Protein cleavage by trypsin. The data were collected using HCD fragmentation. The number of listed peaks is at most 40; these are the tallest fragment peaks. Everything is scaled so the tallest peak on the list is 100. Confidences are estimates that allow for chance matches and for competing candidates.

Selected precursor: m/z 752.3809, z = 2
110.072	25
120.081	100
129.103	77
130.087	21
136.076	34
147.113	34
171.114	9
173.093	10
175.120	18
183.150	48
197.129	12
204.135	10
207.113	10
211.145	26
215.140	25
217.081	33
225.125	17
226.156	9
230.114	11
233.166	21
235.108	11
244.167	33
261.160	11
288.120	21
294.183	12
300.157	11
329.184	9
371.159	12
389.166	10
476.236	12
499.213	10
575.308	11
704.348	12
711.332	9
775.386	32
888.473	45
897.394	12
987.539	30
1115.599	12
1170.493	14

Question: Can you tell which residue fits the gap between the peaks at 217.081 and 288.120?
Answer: It works out to 71.039, which fits alanine (A) (residue mass 71.037).

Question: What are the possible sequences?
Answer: TDATQVLAEVEEAK 0.99

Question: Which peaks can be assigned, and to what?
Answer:
129.103: y1-H2O
130.087: y1-NH3
147.113: y1
217.081: b2
288.120: b3
300.157: internal AEV
329.184: y3-H2O
371.159: b4-H2O
389.166: b4
476.236: y4
499.213: b5-H2O
575.308: y5
704.348: y6
775.386: y7
888.473: y8
987.539: y9
1115.599: y10

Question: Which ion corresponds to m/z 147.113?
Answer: The peak at m/z 147.113 belongs to y1, i.e. the last residue (K), charge 1+.

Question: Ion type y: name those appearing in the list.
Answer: y1, y4, y5, y6, y7, y8, y9 and y10.

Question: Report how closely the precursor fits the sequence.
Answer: The theoretical value, m/z 752.3805, yields a relative error of +0.6 ppm.

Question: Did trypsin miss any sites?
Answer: Zero missed sites.